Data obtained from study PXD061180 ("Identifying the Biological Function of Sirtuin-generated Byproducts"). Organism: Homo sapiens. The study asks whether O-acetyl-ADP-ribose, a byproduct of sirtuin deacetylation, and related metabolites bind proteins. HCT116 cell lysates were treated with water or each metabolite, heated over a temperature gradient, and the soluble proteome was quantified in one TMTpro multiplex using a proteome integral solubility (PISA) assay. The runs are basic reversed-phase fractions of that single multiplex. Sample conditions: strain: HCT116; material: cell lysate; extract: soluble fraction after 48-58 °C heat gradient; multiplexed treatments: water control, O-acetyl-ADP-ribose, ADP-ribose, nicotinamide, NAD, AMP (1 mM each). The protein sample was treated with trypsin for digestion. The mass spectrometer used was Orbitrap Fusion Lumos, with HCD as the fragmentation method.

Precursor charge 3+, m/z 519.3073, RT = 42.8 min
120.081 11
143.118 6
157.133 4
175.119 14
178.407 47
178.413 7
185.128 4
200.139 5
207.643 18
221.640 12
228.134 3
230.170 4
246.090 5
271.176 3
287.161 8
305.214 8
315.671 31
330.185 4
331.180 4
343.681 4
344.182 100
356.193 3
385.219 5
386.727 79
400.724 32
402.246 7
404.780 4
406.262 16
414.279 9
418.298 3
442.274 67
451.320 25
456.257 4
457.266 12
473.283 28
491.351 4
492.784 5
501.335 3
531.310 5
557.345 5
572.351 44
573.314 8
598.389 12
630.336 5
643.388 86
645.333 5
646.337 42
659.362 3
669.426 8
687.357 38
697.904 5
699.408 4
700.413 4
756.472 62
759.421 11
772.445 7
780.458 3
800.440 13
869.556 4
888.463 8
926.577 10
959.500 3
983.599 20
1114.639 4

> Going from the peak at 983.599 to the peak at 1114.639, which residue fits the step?
A difference of 131.040 is observed; it matches methionine (M), residue mass 131.040.

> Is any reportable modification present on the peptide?
Yes - a TMTpro tag on the N-terminus.

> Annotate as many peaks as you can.
* 175.12 = y1 +R
* 402.25 = y3 +NI
* 473.28 = y4 +A
* 572.35 = y5 +V
* 643.39 = y6 +A
* 756.47 = y7 +L
* 869.56 = y8 +I
* 926.58 = y9 +G
* 983.60 = y10 +G
* 1114.64 = y11 +M
* 442.27 = b1 +(+304.21)-H
* 221.64 = b1^2
* 573.31 = b2 +M
* 287.16 = b2^2
* 630.34 = b3 +G
* 315.67 = b3^2
* 687.36 = b4 +G
* 344.18 = b4^2
* 800.44 = b5 +I
* 400.72 = b5^2
* 457.27 = b6^2 +L
* 492.78 = b7^2 +A
* 271.18 = y2-NH3
* 385.22 = y3-NH3
* 456.26 = y4-NH3
* 414.28 = a1
* 659.36 = a4
* 772.45 = a5
* 157.13 = int(LA-CO)
* 185.13 = int(LA)
* 200.14 = int(NI-CO)
* 228.13 = int(NI)
* 246.09 = int(MGG)
* 356.19 = int(AVAN)
* 305.21 = cleaved tag

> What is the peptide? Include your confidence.
  (+304.21)-HMGGILAVANIR: 99%

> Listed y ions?
y1, y3, y4, y5, y6, y7, y8, y9, y10 and y11.